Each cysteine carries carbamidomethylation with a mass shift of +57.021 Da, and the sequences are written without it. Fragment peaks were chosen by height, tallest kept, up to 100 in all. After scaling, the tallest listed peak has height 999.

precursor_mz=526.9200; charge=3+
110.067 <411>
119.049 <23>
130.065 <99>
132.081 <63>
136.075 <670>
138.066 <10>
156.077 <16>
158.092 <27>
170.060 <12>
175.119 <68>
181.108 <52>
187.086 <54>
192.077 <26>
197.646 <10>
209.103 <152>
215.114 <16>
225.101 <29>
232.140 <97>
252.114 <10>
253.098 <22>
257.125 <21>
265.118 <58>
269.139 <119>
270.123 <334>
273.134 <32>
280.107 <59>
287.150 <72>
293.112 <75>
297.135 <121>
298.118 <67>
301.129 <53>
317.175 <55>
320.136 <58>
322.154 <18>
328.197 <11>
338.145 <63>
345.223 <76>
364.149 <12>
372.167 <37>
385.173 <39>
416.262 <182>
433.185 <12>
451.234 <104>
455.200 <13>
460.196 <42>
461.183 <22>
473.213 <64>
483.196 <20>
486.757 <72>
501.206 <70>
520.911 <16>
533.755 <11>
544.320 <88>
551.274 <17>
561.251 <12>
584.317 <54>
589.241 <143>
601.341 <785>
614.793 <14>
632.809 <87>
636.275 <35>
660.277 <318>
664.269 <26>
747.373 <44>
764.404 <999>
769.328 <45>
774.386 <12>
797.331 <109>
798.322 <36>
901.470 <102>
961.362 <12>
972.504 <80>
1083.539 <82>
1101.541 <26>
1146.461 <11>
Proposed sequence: QWYEAHYGQALGR, firm, 99%
Modifications: none | Elemental formula: C72H99N21O20 | Precursor mass error: +0.4 ppm | Cleavages seen: 11 of 12 | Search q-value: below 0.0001 | Protein match: 40S ribosomal protein S8 (SMACR_06264, A0A8S8ZEW7) | Location: 111-123 | Organism: Sordaria macrospora | Measured neutral mass: 1577.738 Da | Stretches of unproven order: Q1-W2
Interpreted peaks:
ion	m/z
Y immonium	136.075
y1-NH3	158.092
y1	175.119
int(AH-CO)	181.108
int(AH)	209.103
y2-NH3	215.114
y2	232.140
int(GQA)	257.125
int(YE-CO)	265.118
int(HY-CO)	273.134
a2	287.150
int(YE)	293.112
b2-H2O	297.135
b2-NH3	298.118
int(HY)	301.129
int(EAH-H2O)	320.136
y3-NH3	328.197
int(EAH)	338.145
y3	345.223
int(YEA)	364.149
int(AHY)	372.167
y4	416.262
y8²⁺	451.234
b3-H2O	460.196
b3-NH3	461.183
y9²⁺	486.757
int(YEAH)	501.206
precursor-H2O³⁺	520.911
y5	544.320
y10²⁺	551.274
y6-NH3	584.317
b4-H2O	589.241
y6	601.341
y11²⁺	632.809
b5-H2O	660.277
y7-NH3	747.373
y7	764.404
b6-H2O	797.331
b6-NH3	798.322
y8	901.470
y9	972.504
y10-H2O	1083.539
y10	1101.541
b9-NH3	1146.461

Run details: The sample comes from Sordaria macrospora. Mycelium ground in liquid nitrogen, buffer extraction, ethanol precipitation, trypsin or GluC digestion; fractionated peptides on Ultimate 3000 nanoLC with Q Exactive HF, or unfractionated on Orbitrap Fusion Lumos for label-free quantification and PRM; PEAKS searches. The sample: strain: R19027 (wild type); genotype: wild type; genome: PRJNA391581; material: mycelium; time: 7 days; medium: BMM liquid medium; method: trypsin digestion, pH 8. The protease here was trypsin.